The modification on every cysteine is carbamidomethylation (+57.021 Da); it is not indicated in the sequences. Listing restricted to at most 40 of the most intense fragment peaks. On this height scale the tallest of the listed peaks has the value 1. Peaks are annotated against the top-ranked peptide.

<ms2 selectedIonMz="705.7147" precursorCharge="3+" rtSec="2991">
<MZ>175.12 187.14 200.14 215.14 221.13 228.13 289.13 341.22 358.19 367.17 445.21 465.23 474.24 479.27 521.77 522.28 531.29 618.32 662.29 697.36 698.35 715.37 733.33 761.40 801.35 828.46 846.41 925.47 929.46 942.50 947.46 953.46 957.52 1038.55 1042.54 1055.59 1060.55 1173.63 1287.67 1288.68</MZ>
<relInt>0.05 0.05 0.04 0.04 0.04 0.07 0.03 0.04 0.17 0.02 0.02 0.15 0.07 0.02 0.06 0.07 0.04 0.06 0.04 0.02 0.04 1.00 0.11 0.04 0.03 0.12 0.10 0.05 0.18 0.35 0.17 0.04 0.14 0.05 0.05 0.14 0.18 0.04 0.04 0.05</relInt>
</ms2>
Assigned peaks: 175.12 (y(1)+ +R) | 531.29 (y(4)+ +NLE) | 618.32 (y(5)+ +S) | 715.37 (y(6)+ +P) | 358.19 (y(6)++) | 828.46 (y(7)+ +L) | 942.50 (y(8)+ +N) | 1055.59 (y(9)+ +I) | 289.13 (b(2)+ +KC) | 662.29 (b(5)+ +PFE) | 733.33 (b(6)+ +A) | 367.17 (b(6)++) | 846.41 (b(7)+ +I) | 947.46 (b(8)+ +T) | 474.24 (b(8)++) | 1060.55 (b(9)+ +I) | 1173.63 (b(10)+ +I) | 1287.67 (b(11)+ +N) | 697.36 (y(6)-H2O+) | 698.35 (y(6)-NH3+) | 925.47 (y(8)-NH3+) | 1038.55 (y(9)-NH3+) | 929.46 (b(8)-H2O+) | 465.23 (b(8)-H2O++) | 1042.54 (b(9)-H2O+) | 521.77 (b(9)-H2O++) | 187.14 (int(IT-CO)) | 200.14 (int(IN-CO)) | 215.14 (int(IT)) | 228.13 (int(IN)) | 341.22 (int(IIN)) | 445.21 (int(PFEA)) | 522.28 (b(9)-H2O++ iso1) | 1288.68 (b(11)+ iso1)
Candidate: KCPFEAITIINLPSNLER
Estimated confidence: very strong
Runners-up: n/a
Mods: only the fixed ones
Calculated monoisotopic mass: 2114.1194 Da
Precursor error: +1.4 ppm
Share of listed intensity explained: 92%
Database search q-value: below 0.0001
Observed mass: 2114.122 Da
Stretches of unproven order: K1-C2, P3-E5, N15-E17

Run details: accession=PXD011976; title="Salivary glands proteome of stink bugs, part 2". Sample: Nezara viridula. Sample conditions: material: salivary glands; sex and stage: mature female; extract: soluble protein extract, trypsin digest. Digest: trypsin. What were the spectra measured on? Q Exactive Plus.